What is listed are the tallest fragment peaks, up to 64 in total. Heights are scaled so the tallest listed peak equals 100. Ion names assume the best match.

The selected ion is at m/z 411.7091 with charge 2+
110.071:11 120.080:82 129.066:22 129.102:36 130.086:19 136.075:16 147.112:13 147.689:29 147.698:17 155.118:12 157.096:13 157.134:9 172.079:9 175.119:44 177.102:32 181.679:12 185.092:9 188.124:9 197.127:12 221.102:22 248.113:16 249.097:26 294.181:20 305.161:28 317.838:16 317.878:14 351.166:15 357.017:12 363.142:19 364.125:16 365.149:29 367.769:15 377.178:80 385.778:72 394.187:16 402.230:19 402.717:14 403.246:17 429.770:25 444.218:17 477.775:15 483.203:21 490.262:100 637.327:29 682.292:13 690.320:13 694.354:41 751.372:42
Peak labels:
120.080: imm F
129.066: b_2
175.119: y_1
377.178: y_3
490.262: y_4
637.327: y_5
694.354: y_6
751.372: y_7
Proposed peptides: {"AGGFISDR": 0.99}
Explained intensity: 37% | Backbone bonds with an ion: 6 of 7 | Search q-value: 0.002

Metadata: In terms of species, the sample is from Arabidopsis thaliana. The sample: material: leaf; extract: anti-GFP immunoprecipitate, on-bead tryptic digest. Digestion enzyme: trypsin. Which instrument? LTQ Orbitrap.